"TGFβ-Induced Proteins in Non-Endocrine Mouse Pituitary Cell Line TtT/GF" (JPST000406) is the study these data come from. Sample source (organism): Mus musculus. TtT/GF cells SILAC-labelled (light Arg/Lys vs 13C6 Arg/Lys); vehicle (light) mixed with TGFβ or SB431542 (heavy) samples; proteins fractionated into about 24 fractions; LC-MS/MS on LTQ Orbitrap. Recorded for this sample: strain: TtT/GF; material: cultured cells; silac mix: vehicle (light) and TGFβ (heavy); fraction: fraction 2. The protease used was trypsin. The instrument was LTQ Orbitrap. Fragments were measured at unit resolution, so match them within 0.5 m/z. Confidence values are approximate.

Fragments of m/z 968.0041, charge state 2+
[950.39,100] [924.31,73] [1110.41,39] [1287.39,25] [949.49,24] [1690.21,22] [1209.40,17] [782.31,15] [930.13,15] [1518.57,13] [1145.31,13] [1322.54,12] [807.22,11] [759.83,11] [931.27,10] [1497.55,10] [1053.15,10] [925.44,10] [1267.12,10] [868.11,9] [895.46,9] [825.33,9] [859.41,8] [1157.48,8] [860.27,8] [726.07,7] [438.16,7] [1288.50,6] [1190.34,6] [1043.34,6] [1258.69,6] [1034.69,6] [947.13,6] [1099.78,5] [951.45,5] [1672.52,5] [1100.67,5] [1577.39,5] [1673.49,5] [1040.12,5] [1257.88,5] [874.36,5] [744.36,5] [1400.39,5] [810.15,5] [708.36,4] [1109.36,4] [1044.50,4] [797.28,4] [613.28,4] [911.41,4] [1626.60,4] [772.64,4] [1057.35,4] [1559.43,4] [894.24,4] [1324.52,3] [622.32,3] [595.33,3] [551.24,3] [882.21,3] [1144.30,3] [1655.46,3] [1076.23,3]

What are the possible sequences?
GEETPVIVGSALC(cam)ALEQR(+6), 0.99

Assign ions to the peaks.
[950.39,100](?) [924.31,73](?) [1110.41,39](y10) [1287.39,25](?) [949.49,24](?) [1690.21,22](?) [1209.40,17](y11) [782.31,15](y6) [930.13,15](?) [1518.57,13](y14) [1145.31,13](?) [1322.54,12](y12) [807.22,11](b8-H2O) [759.83,11](y14 2+) [931.27,10](?) [1497.55,10](b15) [1053.15,10](y9) [925.44,10](?) [1267.12,10](?) [868.11,9](?) [895.46,9](y7) [825.33,9](b8) [859.41,8](?) [1157.48,8](?) [860.27,8](?) [726.07,7](b7) [438.16,7](y3) [1288.50,6](?) [1190.34,6](?) [1043.34,6](?) [1258.69,6](?) [1034.69,6](?) [947.13,6](?) [1099.78,5](?) [951.45,5](?) [1672.52,5](?) [1100.67,5](?) [1577.39,5](?) [1673.49,5](?) [1040.12,5](?) [1257.88,5](?) [874.36,5](?) [744.36,5](?) [1400.39,5](?) [810.15,5](?) [708.36,4](b7-H2O) [1109.36,4](?) [1044.50,4](?) [797.28,4](a8) [613.28,4](b6) [911.41,4](?) [1626.60,4](b16) [772.64,4](?) [1057.35,4](?) [1559.43,4](?) [894.24,4](?) [1324.52,3](?) [622.32,3](y5) [595.33,3](?) [551.24,3](y4) [882.21,3](b9) [1144.30,3](?) [1655.46,3](?) [1076.23,3](?)